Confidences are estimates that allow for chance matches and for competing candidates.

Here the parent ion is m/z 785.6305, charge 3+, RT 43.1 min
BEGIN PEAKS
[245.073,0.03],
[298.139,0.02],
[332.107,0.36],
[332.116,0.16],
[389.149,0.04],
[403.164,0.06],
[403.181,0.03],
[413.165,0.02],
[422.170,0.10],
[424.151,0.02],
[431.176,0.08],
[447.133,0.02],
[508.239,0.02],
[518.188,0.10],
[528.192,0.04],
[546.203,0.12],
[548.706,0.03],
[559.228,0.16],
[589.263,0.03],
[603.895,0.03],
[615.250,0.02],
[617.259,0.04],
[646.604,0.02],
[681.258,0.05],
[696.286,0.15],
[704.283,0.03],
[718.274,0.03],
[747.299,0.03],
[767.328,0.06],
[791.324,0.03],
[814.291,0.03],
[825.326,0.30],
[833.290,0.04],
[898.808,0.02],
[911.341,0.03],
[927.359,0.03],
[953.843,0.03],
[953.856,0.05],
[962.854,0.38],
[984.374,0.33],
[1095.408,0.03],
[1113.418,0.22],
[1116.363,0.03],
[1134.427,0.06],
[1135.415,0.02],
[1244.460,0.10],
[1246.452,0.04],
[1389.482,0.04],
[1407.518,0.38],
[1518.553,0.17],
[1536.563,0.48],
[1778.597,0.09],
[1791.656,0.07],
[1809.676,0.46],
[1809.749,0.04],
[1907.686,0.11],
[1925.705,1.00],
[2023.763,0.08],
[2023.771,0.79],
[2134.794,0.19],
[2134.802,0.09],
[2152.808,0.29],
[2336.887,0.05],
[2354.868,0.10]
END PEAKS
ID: SDEVDC(cam)LEYMEGC(cam)AHHC(cam)DK
Probability: 99%
Other possibilities: n/a
Formula: C93H139N27O37S4
Theoretical neutral mass: 2353.8708 Da
Mass error: -0.5 ppm
Intensity explained: 72%
Bond coverage: 16 of 18
Stretches of unproven order: C17-K19
Labelled peaks: 422.170 is y3, 559.228 is y4, 696.286 is y5, 767.328 is y6, 927.359 is y7, 984.374 is y8, 1113.418 is y9, 1244.460 is y10, 1407.518 is y11, 1536.563 is y12, 825.326 is y13^2+, 1809.676 is y14, 962.854 is y15^2+, 2023.771 is y16, 2152.808 is y17, 718.274 is y17^3+, 1134.427 is y18^2+, 332.107 is b3, 431.176 is b4, 546.203 is b5, 1095.408 is y9-H2O, 1518.553 is y12-H2O, 1791.656 is y14-H2O, 1907.686 is y15-NH3, 953.856 is y15-H2O^2+, 2134.802 is y17-H2O, 413.165 is b4-H2O, 528.192 is b5-H2O, 403.181 is a4, 2354.868 is precursor, 389.149 is DC(cam)L internal, 403.164 is C(cam)LE internal, 424.151 is EYM internal, 518.188 is DC(cam)LE internal

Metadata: The digestion used trypsin. Mass spectrometer used: timsTOF Pro.